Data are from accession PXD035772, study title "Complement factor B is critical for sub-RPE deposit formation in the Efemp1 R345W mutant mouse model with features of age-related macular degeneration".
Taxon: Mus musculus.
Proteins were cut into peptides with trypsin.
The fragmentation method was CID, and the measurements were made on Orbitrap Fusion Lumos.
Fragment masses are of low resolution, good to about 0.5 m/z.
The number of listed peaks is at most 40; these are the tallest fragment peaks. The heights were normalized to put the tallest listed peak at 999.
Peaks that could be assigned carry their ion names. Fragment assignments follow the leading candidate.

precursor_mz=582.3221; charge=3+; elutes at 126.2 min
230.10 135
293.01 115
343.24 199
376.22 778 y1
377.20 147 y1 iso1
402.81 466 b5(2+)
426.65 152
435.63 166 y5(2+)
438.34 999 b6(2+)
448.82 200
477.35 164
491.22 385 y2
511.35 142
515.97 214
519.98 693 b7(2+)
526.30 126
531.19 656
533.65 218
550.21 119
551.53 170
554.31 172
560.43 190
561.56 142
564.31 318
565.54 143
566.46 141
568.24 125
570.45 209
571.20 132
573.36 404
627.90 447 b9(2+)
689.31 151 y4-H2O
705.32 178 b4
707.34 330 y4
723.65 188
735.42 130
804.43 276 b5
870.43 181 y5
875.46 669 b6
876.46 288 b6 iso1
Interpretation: [TMT6plex]-ALYQVAYESDK[TMT6plex]
Probability: 0.99
PTMs: a TMT 6/10/11-plex tag on the N-terminus and a TMT 6/10/11-plex tag on K11; Elemental formula: C74[13C]8H127N15[15N]2O24; Error: -0.2 ppm; Matched intensity: 56%; Bonds covered: 6 of 10; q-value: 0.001; From protein: Prenylcysteine oxidase 1-like (Pcyox1l, Q8C7K6); Order not fixed by the main ion series: A1-Q4, E8-S9